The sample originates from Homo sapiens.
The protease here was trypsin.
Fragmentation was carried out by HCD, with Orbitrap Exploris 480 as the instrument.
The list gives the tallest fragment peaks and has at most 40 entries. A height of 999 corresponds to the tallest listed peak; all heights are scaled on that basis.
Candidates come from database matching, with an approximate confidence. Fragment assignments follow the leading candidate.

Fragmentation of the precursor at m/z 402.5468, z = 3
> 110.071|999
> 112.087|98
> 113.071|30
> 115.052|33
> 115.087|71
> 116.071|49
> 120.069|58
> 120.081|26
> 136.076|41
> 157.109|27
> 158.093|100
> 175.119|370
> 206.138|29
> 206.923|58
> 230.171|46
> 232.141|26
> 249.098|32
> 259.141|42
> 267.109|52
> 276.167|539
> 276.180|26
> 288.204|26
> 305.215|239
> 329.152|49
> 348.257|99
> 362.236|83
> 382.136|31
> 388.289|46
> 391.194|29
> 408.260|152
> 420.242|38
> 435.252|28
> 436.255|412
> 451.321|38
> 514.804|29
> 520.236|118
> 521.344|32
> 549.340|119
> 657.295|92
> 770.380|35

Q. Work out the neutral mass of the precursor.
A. 1204.619 Da, the result of (m/z minus 1.00728) times 3.

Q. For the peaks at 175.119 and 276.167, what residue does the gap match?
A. The step is 101.048; threonine (T) has residue mass 101.048 and matches it.

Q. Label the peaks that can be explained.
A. 175.119 [y1]; 276.167 [y2]; 391.194 [y3]; 520.236 [y4]; 657.295 [y5]; 329.152 [y5 2+]; 770.380 [y6]; 436.255 [b1]; 549.340 [b2]; 157.109 [y1-H2O]; 158.093 [y1-NH3]; 259.141 [y2-NH3]; 408.260 [a1]; 521.344 [a2]; 249.098 [HE-H2O internal]; 267.109 [HE internal]; 382.136 [HED internal]; 110.071 [imm. H]; 112.087 [imm. R-NH3]; 305.215 [intact tag]

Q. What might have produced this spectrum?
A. (tmtpro)-MIHEDTR
Confidence: 99%

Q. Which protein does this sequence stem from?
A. Pogo transposable element with ZNF domain (POGZ, Q7Z3K3), residues 611 to 617.

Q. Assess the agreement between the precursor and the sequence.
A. Calculated m/z 402.5471 implies an error of -0.8 ppm.

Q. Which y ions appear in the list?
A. y1, y2, y3, y4, y5 and y6.